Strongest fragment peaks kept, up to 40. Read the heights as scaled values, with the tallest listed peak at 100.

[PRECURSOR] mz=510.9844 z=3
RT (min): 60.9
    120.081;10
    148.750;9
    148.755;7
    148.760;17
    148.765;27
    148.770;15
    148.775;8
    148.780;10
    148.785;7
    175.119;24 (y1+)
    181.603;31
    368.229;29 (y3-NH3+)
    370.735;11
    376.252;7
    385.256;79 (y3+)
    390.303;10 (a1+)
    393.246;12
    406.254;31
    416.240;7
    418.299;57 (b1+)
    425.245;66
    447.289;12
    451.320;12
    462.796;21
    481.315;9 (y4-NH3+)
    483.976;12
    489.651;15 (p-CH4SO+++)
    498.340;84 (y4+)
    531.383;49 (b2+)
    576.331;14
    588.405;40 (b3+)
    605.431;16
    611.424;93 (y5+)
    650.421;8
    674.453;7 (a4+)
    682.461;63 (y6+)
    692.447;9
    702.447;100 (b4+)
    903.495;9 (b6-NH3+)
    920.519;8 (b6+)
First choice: [TMTpro]-LIGNM[Oxidation]ALLPLR [99%]
Mods: a TMTpro tag on the N-terminus and oxidation on M5
Precursor error: +1.7 ppm
Bonds covered: 9 of 10
Protein match: Actin-related protein 2/3 complex subunit 3 (Arpc3, Q9JM76)
Precursor neutral mass: 1529.931 Da
Residues the ladder does not order: P9-L10

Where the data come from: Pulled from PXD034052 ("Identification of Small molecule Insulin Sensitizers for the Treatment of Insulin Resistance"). Sample source (organism): Mus musculus. Recorded for this sample: multiplex: pooled TMTpro-16plex channels of mixed experimental conditions. Enzyme used for proteolysis: trypsin. Acquisition details: instrument Orbitrap Eclipse, fragmentation HCD.